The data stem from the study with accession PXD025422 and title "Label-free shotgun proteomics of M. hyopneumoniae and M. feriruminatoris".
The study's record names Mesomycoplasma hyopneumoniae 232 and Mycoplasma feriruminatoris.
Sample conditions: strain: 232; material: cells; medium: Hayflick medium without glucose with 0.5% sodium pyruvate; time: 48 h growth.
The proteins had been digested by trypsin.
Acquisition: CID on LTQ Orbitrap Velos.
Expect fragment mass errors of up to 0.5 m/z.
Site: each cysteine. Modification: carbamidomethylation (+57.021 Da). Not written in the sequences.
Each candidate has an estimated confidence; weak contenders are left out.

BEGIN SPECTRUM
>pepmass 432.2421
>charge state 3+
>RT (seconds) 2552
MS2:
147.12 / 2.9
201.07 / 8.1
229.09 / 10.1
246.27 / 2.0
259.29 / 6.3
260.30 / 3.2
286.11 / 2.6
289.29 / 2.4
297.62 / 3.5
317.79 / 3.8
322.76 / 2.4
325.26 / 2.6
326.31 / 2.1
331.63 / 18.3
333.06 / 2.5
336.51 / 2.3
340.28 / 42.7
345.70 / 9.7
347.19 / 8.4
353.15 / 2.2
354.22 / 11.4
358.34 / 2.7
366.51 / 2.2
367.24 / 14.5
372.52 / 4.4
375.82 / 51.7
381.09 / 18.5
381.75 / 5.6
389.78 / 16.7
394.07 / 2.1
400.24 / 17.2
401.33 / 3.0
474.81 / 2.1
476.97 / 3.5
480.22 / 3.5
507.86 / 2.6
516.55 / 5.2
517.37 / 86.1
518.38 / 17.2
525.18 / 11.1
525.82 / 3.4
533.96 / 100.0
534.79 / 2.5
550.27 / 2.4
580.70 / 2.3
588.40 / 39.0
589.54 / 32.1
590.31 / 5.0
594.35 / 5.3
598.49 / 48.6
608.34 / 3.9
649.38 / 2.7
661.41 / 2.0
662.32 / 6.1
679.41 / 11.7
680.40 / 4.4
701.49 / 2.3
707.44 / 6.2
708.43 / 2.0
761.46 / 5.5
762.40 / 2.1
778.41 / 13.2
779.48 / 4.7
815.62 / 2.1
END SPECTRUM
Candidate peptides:
#1 VENHNLAVASLK, 0.99
Modifications: none; Chemical formula: C56H95N17O18; Theoretical neutral mass: 1293.7041 Da; Precursor mass error: +0.3 ppm; Intensity explained: 56%; Bond coverage: 9 of 11; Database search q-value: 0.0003; Species: Mesomycoplasma hyopneumoniae; Measured neutral mass: 1293.704 Da; Residues whose order the peaks leave open: V8-A9, S10-L11
Annotated peaks: 147.12 y1; 347.19 y3; 517.37 y5; 588.40 y6; 701.49 y7; 815.62 y8; 476.97 y9 2+; 533.96 y10 2+; 598.49 y11 2+; 229.09 b2; 480.22 b4; 594.35 b5; 707.44 b6; 354.22 b6 2+; 778.41 b7; 389.78 b7 2+; 474.81 b9 2+; 400.24 y4-H2O; 201.07 a2; 679.41 a6; 708.43 b6 iso1; 779.48 b7 iso1